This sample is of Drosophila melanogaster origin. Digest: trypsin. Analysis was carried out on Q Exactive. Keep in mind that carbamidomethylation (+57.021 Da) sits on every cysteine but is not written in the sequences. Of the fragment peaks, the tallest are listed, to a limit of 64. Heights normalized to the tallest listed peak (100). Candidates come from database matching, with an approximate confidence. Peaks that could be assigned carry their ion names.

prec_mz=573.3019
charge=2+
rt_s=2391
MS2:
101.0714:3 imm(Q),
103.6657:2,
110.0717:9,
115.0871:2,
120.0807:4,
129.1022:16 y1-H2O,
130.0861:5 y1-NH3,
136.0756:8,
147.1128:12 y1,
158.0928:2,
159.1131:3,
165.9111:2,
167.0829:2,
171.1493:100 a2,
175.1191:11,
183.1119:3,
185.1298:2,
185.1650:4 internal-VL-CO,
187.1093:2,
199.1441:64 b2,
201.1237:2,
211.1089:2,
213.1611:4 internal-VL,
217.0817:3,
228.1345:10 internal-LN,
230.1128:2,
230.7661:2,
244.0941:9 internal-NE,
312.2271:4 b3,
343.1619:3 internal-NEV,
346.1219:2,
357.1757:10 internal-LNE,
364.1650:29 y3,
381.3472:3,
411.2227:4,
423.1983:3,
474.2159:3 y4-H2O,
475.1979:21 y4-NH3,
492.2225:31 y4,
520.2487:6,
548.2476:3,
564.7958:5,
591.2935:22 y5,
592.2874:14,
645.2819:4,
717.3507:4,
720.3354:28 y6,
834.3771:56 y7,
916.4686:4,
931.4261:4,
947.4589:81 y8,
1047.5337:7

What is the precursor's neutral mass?
Take the m/z, subtract 1.00728, multiply what remains by 2, and you get 1144.589 Da.

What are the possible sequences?
VVLNEVQGCK
Chance of being right: 0.99

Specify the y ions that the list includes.
y1, y3, y4, y5, y6, y7 and y8.